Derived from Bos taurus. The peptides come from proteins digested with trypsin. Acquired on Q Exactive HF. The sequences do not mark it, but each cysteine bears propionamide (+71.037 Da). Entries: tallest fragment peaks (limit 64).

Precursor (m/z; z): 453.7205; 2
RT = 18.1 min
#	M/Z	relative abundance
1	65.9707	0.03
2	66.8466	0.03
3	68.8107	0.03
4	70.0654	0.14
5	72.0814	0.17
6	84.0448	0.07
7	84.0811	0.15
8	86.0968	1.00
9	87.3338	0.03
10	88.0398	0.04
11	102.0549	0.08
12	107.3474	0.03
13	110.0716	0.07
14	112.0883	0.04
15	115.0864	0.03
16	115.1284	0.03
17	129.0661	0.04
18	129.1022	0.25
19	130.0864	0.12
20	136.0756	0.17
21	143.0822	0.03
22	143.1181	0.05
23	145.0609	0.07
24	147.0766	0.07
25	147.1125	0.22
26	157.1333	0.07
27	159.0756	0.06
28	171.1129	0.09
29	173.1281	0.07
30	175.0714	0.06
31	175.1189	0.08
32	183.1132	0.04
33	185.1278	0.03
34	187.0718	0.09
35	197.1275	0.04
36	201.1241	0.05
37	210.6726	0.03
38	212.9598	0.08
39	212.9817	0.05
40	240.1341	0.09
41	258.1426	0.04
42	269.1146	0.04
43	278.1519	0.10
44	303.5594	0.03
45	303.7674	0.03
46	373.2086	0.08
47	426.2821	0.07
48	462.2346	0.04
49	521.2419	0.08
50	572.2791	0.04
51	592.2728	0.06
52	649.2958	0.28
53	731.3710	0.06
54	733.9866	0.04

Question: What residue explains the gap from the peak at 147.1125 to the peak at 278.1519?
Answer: The gap comes to 131.0394. The residue that fits is methionine (M), residue mass 131.0405.

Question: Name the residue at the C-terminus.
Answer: Lysine, i.e. K.

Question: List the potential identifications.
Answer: GSLGAGGEMK [99%]

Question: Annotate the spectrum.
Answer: y1 147.1125 | y2 278.1519 | y5 521.2419 | y6 592.2728 | y7 649.2958 | b2 145.0609 | b3 258.1426 | y1-H2O 129.1022 | y1-NH3 130.0864 | b3-H2O 240.1341 | int GA 129.0661 | int LG-CO 143.1181 | int GE-CO 159.0756 | int LG 171.1129 | int SL-CO 173.1281 | int SL-H2O 183.1132 | int GE 187.0718 | int SL 201.1241 | Imm-E-H2O 84.0448 | Imm-K-NH3 84.0811 | Imm-L/I 86.0968 | Imm-E 102.0549

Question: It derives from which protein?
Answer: AHNAK nucleoprotein (AHNAK, A0A3Q1NE82), residues 5215 to 5224.